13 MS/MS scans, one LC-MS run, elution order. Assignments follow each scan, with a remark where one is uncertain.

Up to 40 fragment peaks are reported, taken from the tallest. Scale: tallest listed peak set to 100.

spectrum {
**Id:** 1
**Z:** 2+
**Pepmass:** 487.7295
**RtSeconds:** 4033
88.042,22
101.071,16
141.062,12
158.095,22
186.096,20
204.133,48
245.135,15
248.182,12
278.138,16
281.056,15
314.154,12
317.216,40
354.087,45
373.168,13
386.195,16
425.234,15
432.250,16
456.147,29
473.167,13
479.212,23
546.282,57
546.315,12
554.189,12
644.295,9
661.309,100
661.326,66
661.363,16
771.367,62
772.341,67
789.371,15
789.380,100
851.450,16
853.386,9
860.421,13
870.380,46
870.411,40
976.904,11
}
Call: NAQN(deam)GGDLGK (99%)
Matched intensity: 47% | Order not shown by the fragments: G9-K10
Identified fragments: 101.07 imm Q, 158.10 a2, 204.13 y2, 245.14 y5^2, 317.22 y3, 432.25 y4, 479.21 precursor-NH3^2, 546.28 y6, 644.30 y7-NH3, 661.31 y7, 771.37 y8-H2O, 772.34 y8-NH3, 789.37 y8, 860.42 y9

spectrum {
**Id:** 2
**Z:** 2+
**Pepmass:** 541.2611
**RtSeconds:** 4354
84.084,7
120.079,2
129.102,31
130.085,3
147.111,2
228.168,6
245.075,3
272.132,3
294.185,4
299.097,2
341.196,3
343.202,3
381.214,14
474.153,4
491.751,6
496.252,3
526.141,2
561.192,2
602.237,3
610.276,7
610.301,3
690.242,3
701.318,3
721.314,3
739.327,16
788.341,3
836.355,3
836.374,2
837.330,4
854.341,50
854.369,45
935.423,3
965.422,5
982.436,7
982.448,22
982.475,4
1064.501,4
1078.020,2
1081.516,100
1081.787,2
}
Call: unknown

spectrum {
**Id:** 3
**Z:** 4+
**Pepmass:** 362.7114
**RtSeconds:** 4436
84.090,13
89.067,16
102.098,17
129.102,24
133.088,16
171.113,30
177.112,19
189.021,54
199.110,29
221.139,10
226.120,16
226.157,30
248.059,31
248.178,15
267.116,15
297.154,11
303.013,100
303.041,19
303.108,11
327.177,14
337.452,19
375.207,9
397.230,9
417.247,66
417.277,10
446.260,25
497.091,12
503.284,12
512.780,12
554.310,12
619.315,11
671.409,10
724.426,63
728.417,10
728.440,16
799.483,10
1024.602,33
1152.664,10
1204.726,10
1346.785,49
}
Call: TPPKPQAPK(cam)PTTK (40%) or TPPK(cam)PQAPKPTTK (15%) or other (45%)
Identified fragments (first sequence): 129.10 y1-H2O, 171.11 a2, 199.11 b2, 337.45 y12^4, 417.25 y11^3, 446.26 y4, 728.44 y6, 799.48 y7, 1152.66 y10, 1346.79 y12

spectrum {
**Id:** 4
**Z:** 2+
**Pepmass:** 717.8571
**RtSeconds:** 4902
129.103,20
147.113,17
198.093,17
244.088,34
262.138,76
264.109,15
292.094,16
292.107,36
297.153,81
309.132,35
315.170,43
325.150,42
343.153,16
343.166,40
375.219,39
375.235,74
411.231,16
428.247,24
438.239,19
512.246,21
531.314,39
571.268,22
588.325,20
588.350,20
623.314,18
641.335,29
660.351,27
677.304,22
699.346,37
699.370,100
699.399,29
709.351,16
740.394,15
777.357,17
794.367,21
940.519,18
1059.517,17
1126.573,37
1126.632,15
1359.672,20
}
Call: NH(cam)ADSLVHQTQK (65%) or (cam)-NHADSLVHQTQK (5%) or other (30%)
Identified fragments (first sequence): 129.10 y1-H2O, 147.11 y1, 292.11 b2-NH3, 309.13 b2, 623.31 y5-H2O, 641.34 y5, 677.30 b6-H2O, 709.35 precursor-NH3^2, 740.39 y6, 777.36 b7-NH3, 794.37 b7, 940.52 y8, 1059.52 b9, 1126.57 y10

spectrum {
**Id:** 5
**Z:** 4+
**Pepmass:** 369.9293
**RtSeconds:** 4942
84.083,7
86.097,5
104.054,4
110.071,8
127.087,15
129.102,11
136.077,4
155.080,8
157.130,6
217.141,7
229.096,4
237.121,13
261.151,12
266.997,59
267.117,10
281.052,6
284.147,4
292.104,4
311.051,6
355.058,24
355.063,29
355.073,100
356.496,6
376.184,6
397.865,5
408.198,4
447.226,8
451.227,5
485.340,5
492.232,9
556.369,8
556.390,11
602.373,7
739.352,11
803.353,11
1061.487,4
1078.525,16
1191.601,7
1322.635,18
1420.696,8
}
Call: not identified

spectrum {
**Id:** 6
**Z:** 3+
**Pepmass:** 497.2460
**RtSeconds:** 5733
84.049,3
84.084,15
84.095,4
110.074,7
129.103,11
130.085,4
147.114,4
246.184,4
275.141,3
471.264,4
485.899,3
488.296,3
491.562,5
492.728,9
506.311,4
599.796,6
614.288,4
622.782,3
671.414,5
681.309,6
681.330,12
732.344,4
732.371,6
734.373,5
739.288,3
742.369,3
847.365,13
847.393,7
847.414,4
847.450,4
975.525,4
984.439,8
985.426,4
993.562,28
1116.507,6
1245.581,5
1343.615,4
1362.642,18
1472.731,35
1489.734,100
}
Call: KYTIHDEN(deam)NQVK (80%) or KYTIHDENN(deam)QVK (15%)
Identified fragments (first sequence): 110.07 imm H, 129.10 y1-H2O, 130.09 y1-NH3, 147.11 y1, 246.18 y2, 275.14 b2-NH3, 471.26 y4-NH3, 488.30 b4-H2O, 492.73 y8^2, 506.31 b4, 599.80 y10^2, 622.78 b10^2, 681.33 y11^2, 732.34 y6, 847.39 y7, 984.44 y8, 985.43 b8-NH3, 1116.51 b9, 1343.62 b11, 1489.73 precursor

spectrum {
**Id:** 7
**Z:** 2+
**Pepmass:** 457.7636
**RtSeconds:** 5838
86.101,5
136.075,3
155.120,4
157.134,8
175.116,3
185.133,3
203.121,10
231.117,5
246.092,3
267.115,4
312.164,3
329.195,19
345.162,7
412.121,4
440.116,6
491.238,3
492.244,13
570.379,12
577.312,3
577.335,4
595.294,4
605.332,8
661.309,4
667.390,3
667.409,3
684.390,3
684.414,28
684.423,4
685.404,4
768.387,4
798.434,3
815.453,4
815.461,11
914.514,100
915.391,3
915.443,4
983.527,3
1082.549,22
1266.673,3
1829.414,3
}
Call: VMNIKPGR (99%)
Matched intensity: 29% | Order not shown by the fragments: I4-K5, P6-G7
Identified fragments: 175.12 y1, 203.12 a2, 231.12 b2, 312.16 y3-NH3, 329.20 y3, 345.16 b3, 570.38 y5, 667.39 y6-NH3, 684.41 y6, 798.43 y7-NH3, 815.45 y7

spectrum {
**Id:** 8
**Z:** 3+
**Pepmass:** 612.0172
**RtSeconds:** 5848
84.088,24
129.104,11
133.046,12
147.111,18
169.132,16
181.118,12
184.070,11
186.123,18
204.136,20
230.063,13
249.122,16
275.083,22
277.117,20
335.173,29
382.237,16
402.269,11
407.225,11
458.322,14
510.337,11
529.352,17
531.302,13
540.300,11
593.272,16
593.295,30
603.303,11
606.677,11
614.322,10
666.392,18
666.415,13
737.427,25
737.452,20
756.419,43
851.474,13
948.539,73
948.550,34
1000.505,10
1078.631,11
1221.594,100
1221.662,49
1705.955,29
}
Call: (cam)-KPVKPVKEDPQELAAK (20%) or K(cam)PVKPVKEDPQELAAK (20%) or other (60%)
Identified fragments (first sequence): 147.11 y1, 186.12 b1, 382.24 b3, 402.27 y4, 510.34 b4, 531.30 b9-NH3^2, 614.32 y11^2, 756.42 y7, 1000.51 y9, 1078.63 b9

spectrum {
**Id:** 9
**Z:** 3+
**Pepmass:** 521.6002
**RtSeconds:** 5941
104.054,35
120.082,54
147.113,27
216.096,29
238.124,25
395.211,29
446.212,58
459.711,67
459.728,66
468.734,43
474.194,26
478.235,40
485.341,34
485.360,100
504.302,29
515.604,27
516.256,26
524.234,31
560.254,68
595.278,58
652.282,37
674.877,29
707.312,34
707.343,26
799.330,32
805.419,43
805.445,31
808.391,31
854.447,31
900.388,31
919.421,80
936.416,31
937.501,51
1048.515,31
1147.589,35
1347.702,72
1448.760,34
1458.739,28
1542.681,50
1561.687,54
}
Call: NTSIVH(cam)HQEEALK (50%) or other (50%)
Identified fragments: 147.11 y1, 216.10 b2, 515.60 precursor-H2O^3, 516.26 y8-NH3^2, 854.45 y7, 1048.52 y8, 1147.59 y9, 1347.70 y11, 1448.76 y12

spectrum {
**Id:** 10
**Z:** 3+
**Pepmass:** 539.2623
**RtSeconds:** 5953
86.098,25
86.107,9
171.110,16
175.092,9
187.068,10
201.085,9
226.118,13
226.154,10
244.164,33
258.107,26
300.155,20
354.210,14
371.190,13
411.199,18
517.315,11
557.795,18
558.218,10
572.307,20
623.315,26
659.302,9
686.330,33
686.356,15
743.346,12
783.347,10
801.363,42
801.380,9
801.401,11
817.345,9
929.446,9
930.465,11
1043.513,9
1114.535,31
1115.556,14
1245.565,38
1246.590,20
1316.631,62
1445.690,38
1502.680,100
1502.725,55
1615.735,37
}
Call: LGEAMANKN(deam)NAEQPK (55%) or LGEAMANKNN(deam)AEQPK (35%)
Identified fragments (first sequence): 86.10 imm L/I, 171.11 b2, 226.12 int. QP, 226.15 y2-H2O, 244.16 y2, 258.11 int. EQ, 300.16 b3, 371.19 b4, 572.31 y5, 686.36 y6, 743.35 y14-NH3^2, 801.38 y7, 1043.51 y9, 1114.54 y10, 1245.57 y11, 1316.63 y12, 1445.69 y13, 1502.68 y14

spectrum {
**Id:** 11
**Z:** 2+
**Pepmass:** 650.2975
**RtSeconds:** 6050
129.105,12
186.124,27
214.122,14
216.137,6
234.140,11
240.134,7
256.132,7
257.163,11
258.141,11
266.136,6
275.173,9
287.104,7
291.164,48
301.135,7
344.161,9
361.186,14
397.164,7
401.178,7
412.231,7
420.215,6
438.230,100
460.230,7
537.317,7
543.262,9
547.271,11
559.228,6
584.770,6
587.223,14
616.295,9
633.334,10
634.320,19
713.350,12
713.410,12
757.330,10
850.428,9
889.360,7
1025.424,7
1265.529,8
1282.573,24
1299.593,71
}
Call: N(deam)GNYHGIMHQK (80%) or NGN(deam)YHGIMHQK (10%) or other (10%)
Identified fragments (first sequence): 257.16 y2-H2O, 258.14 y2-NH3, 275.17 y2, 287.10 b3, 412.23 y3, 543.26 y4, 559.23 a5, 587.22 b5, 757.33 b7, 850.43 y7, 1025.42 b9, 1299.59 precursor

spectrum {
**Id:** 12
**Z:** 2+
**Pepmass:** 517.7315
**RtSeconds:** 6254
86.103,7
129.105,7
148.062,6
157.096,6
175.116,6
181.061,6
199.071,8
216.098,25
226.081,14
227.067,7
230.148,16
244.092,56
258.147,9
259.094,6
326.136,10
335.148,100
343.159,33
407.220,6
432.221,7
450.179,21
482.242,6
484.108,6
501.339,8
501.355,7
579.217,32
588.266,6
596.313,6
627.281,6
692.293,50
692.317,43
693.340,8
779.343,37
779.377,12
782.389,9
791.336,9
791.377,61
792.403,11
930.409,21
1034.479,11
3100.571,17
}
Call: NEVLEN(deam)C(cam)R (99%)
Matched intensity: 57% | Order not shown by the fragments: N1-E2
Identified fragments: 175.12 y1, 216.10 a2, 226.08 b2-H2O, 227.07 b2-NH3, 244.09 b2, 326.14 b3-NH3, 335.15 y2, 343.16 b3, 450.18 y3, 579.22 y4, 692.29 y5, 791.38 y6

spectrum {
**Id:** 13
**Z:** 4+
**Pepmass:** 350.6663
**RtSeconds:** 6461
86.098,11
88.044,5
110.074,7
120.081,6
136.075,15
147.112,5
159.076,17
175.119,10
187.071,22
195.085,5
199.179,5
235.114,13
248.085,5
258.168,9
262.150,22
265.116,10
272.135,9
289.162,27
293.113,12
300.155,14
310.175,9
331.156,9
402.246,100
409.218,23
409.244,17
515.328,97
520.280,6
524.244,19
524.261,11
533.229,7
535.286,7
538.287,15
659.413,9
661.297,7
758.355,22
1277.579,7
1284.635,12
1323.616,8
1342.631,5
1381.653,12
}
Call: (cam)-DGHFKPHDFSR (45%) or DGH(cam)FKPHDFSR (15%) or DGHFK(cam)PHDFSR (10%) or other (30%)
Identified fragments (first sequence): 120.08 imm F, 175.12 y1, 262.15 y2, 331.16 y5^2, 409.22 y3, 524.24 y4, 661.30 y5, 758.36 y6

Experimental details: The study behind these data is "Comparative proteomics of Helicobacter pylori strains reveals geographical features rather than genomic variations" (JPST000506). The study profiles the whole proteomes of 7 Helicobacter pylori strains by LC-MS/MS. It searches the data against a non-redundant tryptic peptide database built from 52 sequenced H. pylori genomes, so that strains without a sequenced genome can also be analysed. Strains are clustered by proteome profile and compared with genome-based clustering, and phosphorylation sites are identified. Proteins were proteolysed with trypsin.